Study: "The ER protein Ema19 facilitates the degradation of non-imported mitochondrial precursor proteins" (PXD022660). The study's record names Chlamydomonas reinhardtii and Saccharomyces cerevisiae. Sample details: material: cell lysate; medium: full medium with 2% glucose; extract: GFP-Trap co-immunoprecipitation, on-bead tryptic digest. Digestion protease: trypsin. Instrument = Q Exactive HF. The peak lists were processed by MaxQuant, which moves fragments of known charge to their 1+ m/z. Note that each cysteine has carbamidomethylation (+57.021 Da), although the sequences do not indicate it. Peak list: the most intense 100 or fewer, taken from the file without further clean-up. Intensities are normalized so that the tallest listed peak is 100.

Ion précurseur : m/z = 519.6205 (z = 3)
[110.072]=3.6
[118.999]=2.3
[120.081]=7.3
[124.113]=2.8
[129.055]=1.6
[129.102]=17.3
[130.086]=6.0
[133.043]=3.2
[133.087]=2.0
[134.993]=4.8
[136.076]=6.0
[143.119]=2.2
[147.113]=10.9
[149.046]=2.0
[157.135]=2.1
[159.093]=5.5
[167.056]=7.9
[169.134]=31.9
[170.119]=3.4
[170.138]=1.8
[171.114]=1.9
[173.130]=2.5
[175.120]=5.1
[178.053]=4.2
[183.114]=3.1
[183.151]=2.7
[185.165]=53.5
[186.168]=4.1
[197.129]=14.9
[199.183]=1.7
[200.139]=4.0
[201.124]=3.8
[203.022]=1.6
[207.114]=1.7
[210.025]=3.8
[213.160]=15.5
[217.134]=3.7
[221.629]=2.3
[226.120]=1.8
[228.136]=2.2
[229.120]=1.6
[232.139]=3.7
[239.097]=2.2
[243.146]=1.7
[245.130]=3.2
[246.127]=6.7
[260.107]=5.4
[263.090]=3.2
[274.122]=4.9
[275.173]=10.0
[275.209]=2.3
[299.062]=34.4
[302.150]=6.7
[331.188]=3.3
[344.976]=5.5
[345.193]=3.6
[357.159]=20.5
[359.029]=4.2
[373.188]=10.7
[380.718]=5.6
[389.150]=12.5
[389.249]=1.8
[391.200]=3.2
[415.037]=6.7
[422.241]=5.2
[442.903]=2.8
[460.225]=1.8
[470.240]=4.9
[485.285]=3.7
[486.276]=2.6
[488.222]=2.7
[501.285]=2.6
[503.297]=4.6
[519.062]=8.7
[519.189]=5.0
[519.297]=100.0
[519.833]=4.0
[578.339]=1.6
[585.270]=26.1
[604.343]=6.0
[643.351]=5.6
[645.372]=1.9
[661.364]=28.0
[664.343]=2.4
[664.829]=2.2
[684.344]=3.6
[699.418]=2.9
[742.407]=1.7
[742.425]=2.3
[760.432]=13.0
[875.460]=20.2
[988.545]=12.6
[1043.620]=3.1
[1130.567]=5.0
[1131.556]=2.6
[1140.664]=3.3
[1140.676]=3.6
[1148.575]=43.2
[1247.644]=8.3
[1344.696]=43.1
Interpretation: VLPVCLDVGTNNKK (prob. 0.99)
Elemental formula: C67H117N19O21S; Monoisotopic mass: 1555.8392 Da; Intensity explained: 58%; Backbone bonds with an ion: 12 of 13; Protein match: NAD-dependent malic enzyme, mitochondrial (MAE1, P36013); Protein's organism: Saccharomyces cerevisiae; Neutral mass: 1555.840 Da
What each peak is: y1-H2O 129.102; y1-NH3 130.086; C(cam) immonium 133.043; y1 147.113; int. PV-CO 169.134; int. PV-CO+i 170.138; a2 185.165; a2+i 186.168; int. PV 197.129; int. LD-CO 201.124; b2 213.160; int. LD 229.120; int. NK 243.146; int. CL-CO 246.127; int. VC 260.107; int. CL 274.122; y2 275.209; y6^2 331.188; int. PVC 357.159; int. VCL 373.188; y7^2 380.718; int. CLD 389.150; y3 389.249; y4-H2O 485.285; int. VCLD 488.222; y4 503.297; int. PVCLD 585.270; y5 604.343; y6-H2O 643.351; y6 661.364; y12-NH3^2 664.343; int. PVCLDV 684.344; y7-H2O 742.425; y7 760.432; y8 875.460; y9 988.545; y10-H2O 1130.567; y10-NH3 1131.556; y10 1148.575; y11 1247.644; y12 1344.696